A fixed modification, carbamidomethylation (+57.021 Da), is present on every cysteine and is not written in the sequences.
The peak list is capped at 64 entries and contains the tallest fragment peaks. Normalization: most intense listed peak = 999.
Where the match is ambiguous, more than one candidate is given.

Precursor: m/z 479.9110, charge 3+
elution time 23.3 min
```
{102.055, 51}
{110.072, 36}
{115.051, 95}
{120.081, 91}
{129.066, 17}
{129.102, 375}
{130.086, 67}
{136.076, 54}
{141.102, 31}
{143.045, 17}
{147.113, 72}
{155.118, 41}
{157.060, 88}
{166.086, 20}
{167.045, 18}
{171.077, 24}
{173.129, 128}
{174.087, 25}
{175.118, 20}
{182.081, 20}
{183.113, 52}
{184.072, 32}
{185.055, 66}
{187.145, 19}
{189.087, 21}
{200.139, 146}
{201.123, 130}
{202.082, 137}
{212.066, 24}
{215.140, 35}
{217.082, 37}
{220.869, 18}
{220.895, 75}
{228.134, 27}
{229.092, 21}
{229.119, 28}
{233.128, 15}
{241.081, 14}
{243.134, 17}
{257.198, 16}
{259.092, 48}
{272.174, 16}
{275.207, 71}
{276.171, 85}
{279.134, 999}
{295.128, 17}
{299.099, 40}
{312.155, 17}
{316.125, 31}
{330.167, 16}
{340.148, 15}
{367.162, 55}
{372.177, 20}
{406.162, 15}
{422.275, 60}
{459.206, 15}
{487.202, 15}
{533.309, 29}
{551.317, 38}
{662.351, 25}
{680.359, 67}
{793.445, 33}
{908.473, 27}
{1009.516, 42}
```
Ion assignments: {"y1 +K": 147.113, "y2 +K": 275.207, "y3 +F": 422.275, "y4 +E": 551.317, "y5 +E": 680.359, "y6 +I": 793.445, "y7 +D": 908.473, "y8 +T": 1009.516, "b2 +SN": 202.082, "b3 +N": 316.125, "y1-H2O": 129.102, "y1-NH3": 130.086, "y2-H2O": 257.198, "y4-H2O": 533.309, "y5-H2O": 662.351, "b2-H2O": 184.072, "b2-NH3": 185.055, "b3-NH3": 299.099, "a2": 174.087, "ITD-H2O internal": 312.155, "ITD internal": 330.167, "IEE internal": 372.177, "EEF internal": 406.162, "TDIE internal": 459.206, "DIEE internal": 487.202, "immonium E": 102.055, "immonium F": 120.081}
Leading candidate: SNNITDIEEFKK
P(correct): 99%
Modifications: none
Formula: C62H100N16O23
Backbone bonds with an ion: 10 of 11
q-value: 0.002
Protein match: acetate--CoA ligase (PF3D7_0627800, C6KTB4)
Residues: 896-907
Measured neutral mass: 1436.711 Da

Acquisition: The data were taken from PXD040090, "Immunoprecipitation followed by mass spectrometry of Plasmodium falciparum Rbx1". Biological source: Plasmodium falciparum 3D7. Interaction partners of the Plasmodium falciparum RING-box protein Rbx1 were identified by Myc-Trap immunoprecipitation from parasites episomally expressing myc-tagged PfRbx1. Wild type D10 parasites processed the same way served as the control, with three experiments each. Recorded for this sample: genotype: episomal PfRbx1-myc expression; treatment: Myc-Trap immunoprecipitation; extract: anti-Myc immunoprecipitate eluate. Cleavage enzyme: trypsin. The peptide ions were fragmented by HCD; the mass spectrometer was Q Exactive HF.